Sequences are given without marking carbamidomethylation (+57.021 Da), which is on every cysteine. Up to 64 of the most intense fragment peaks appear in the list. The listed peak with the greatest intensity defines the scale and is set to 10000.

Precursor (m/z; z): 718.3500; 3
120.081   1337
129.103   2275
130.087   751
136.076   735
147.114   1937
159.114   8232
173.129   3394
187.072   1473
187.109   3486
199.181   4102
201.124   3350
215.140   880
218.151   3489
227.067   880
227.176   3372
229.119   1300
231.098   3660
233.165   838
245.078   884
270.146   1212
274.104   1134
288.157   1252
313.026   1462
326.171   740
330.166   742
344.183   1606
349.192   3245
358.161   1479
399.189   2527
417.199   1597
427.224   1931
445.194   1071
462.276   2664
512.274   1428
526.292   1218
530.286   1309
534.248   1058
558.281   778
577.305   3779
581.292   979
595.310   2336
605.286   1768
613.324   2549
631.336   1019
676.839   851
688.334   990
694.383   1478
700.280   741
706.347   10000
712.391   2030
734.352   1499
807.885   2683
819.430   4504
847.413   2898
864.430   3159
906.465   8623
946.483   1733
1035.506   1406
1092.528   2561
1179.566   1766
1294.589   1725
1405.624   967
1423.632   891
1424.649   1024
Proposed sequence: SVTELTVEDSGESLEDLMAK [almost certain, 99%]
Formula: C89H149N21O38S
Calculated monoisotopic mass: 2152.0093 Da
Precursor error: +8.8 ppm
Matched intensity: 70%
Bonds covered: 18 of 19
Species: Homo sapiens
Measured neutral mass: 2152.028 Da
Order not shown by the fragments: S1-V2
Fragment annotation: 129.10 = y1-H2O; 130.09 = y1-NH3; 147.11 = y1; 159.11 = a2; 187.07 = internal GE; 187.11 = b2; 201.12 = y2-NH3; 215.14 = internal LT; 218.15 = y2; 227.07 = internal ED-H2O; 229.12 = internal VE; 231.10 = internal TE; 245.08 = internal ED; 270.15 = b3-H2O; 274.10 = internal SGE; 288.16 = b3; 326.17 = internal TEL-H2O; 330.17 = internal VTE; 344.18 = internal TEL; 349.19 = y3; 358.16 = internal LED; 399.19 = b4-H2O; 417.20 = b4; 445.19 = internal TVED; 462.28 = y4; 512.27 = b5-H2O; 530.29 = b5; 577.31 = y5; 613.32 = b6-H2O; 631.34 = b6; 688.33 = y6-H2O; 706.35 = y6; 712.39 = b7-H2O; 819.43 = y7; 906.47 = y8; 1035.51 = y9; 1092.53 = y10; 1179.57 = y11; 1294.59 = y12; 1405.62 = y13-H2O; 1423.63 = y13

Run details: Derived from Homo sapiens. These are HCD spectra.